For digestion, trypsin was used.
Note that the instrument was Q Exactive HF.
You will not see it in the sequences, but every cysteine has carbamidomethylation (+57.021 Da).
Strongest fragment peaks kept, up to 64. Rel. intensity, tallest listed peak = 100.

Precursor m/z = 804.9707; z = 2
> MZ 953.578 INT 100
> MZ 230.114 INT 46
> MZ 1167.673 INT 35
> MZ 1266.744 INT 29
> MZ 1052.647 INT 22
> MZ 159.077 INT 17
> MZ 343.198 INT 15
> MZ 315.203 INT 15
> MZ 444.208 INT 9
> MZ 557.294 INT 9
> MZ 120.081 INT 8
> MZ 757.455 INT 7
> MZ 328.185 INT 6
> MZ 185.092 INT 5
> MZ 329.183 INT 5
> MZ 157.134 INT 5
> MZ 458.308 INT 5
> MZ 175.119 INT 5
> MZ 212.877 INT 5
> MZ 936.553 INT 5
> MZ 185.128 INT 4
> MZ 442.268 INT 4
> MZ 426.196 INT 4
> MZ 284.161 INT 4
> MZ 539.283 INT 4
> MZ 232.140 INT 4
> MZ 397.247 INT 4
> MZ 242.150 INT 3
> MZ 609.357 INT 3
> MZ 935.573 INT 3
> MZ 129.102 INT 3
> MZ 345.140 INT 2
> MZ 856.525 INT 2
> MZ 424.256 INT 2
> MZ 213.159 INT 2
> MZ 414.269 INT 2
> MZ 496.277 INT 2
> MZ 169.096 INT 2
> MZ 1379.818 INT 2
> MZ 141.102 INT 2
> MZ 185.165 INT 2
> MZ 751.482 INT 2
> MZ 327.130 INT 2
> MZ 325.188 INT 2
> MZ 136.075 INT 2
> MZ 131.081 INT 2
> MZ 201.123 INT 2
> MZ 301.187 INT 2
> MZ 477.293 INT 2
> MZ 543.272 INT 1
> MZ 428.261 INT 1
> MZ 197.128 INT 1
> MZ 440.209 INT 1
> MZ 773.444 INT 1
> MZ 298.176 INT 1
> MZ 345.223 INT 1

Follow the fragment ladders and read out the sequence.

A neutral mass of 1607.927 Da follows from the precursor at m/z 804.9707 with charge 2+.

y ions: C-terminus first, starting mass water plus a proton (19.018):
y1 175.119: +156.101 = R
y2 232.140: +57.021 = G
y3 345.223: +113.083 = L/I
y4 458.308: +113.085 = L/I
y(n) 757.455: +299.147 = a gap that could be L/I + W
y(n) 856.525: +99.070 = V
y(n) 953.578: +97.053 = P
y(n) 1052.647: +99.069 = V
y(n) 1167.673: +115.026 = D
y(n) 1266.744: +99.071 = V
y(n) 1379.818: +113.074 = L/I
Subtracting the last y ion from MH+: 229.12 = a gap that could be Q + T

b fragments, read from the N-terminus, starting with one proton (1.007):
b2 159.077: +158.070 = a gap that could be A + S, or G + T
b3 230.114: +71.037 = A
b4 343.198: +113.084 = L/I
b5 442.268: +99.070 = V
b6 557.294: +115.026 = D

These singly charged ions give only part of the sequence: [158.070]ALVDVPV[299.147]LLGR. Read L as L or I.

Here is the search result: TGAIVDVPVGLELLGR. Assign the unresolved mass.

158.070 = TG (calculated 158.069)
299.147 = GLE (calculated 299.148)
Peptide mass: 1607.925 Da (calculated).

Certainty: 0.99
Marked peaks: 131.081 [a(2)] | 157.134 [internal-AI-CO] | 159.077 [b(2)] | 175.119 [y(1)] | 185.128 [internal-AI] | 185.165 [internal-IV-CO] | 197.128 [internal-VP] | 213.159 [internal-IV] | 230.114 [b(3)] | 232.140 [y(2)] | 242.150 [internal-GAI] | 315.203 [a(4)] | 325.188 [b(4)-H2O] | 328.185 [internal-IVD] | 343.198 [b(4)] | 345.223 [y(3)] | 414.269 [a(5)] | 424.256 [b(5)-H2O] | 442.268 [b(5)] | 458.308 [y(4)] | 477.293 [y(9) 2+] | 496.277 [internal-PVGLE] | 539.283 [b(6)-H2O] | 557.294 [b(6)] | 609.357 [internal-PVGLEL] | 757.455 [y(7)] | 856.525 [y(8)] | 935.573 [y(9)-H2O] | 936.553 [y(9)-NH3] | 953.578 [y(9)] | 1052.647 [y(10)] | 1167.673 [y(11)] | 1266.744 [y(12)] | 1379.818 [y(13)]